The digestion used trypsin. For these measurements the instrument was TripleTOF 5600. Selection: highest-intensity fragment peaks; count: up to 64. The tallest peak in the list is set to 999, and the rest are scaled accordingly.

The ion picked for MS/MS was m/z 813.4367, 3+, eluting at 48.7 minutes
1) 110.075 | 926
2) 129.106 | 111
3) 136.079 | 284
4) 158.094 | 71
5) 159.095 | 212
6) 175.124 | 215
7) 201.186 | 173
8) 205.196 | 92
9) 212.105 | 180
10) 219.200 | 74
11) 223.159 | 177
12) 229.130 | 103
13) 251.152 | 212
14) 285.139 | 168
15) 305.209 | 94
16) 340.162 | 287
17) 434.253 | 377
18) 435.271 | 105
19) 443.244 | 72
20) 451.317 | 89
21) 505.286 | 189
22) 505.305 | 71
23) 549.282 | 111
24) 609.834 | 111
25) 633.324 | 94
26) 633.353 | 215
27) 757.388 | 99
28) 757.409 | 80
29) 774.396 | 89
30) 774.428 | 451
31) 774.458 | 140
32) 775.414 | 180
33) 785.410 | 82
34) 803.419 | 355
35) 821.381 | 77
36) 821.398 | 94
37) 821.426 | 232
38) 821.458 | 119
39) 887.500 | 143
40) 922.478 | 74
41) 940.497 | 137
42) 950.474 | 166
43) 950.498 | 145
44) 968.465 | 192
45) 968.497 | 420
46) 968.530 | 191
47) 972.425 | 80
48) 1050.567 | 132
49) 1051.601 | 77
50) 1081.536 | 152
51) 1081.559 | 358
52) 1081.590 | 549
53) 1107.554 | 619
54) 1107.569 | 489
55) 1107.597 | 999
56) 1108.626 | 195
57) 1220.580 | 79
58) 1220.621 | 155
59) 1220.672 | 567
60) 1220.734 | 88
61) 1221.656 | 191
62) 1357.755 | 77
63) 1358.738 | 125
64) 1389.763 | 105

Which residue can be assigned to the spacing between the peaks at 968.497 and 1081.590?
Gap: 113.093 | Match: leucine or isoleucine (L/I) | Residue mass: 113.084

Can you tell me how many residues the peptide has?
It has 18 residues.

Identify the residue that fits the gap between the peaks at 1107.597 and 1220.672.
Gap of 113.075 observed, consistent with residue mass 113.084 for leucine or isoleucine (L/I).

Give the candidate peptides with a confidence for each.
1. (itraq8)-EAQTSFLHLGYLPNQLFR (99%)

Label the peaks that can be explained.
158.094: y1-NH3
340.162: internal-PNQ
434.253: b1
435.271: y3
505.286: b2
609.834: b8^2
633.353: b3
757.409: y6-NH3
774.428: y6
803.419: b5-H2O
821.426: b5
887.500: y7
940.497: a6
950.498: b6-H2O
968.497: b6
1050.567: y8
1081.590: b7
1107.597: y9
1220.672: y10
1357.755: y11

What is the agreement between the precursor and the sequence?
The calculated m/z equals 813.4426; accordingly, the error equals -7.3 ppm.

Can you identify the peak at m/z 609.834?
m/z 609.834: b8^2, the first 8 residues (EAQTSFLH), charge 2+.